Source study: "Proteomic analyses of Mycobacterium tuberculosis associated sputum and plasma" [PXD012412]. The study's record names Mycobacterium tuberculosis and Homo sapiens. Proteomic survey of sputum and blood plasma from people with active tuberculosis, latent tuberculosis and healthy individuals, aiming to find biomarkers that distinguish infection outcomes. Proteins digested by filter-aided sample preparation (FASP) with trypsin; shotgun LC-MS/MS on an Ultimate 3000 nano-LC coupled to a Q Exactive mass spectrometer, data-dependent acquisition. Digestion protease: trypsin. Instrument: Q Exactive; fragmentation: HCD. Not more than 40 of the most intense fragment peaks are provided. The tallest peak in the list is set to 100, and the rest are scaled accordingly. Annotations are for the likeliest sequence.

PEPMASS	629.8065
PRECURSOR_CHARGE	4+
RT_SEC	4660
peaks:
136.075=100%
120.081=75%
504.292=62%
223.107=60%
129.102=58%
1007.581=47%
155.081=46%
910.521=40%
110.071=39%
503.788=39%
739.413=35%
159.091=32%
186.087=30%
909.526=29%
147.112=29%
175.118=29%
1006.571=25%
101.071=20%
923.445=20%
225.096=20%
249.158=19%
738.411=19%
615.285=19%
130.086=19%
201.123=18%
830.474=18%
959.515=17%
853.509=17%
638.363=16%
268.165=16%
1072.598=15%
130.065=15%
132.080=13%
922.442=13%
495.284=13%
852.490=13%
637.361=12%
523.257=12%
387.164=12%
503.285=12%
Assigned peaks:
136.075,imm(Y)
120.081,imm(F)
129.102,y1-H2O
110.071,imm(H)
159.091,imm(W)
147.112,y1
101.071,imm(Q)
923.445,b9-H2O
249.158,a2
615.285,b5
130.086,y1-NH3
What it could be: {"YLSHNPAGTSVQNMFHWTQAVK": "60%"}
Neutral mass: 2515.197 Da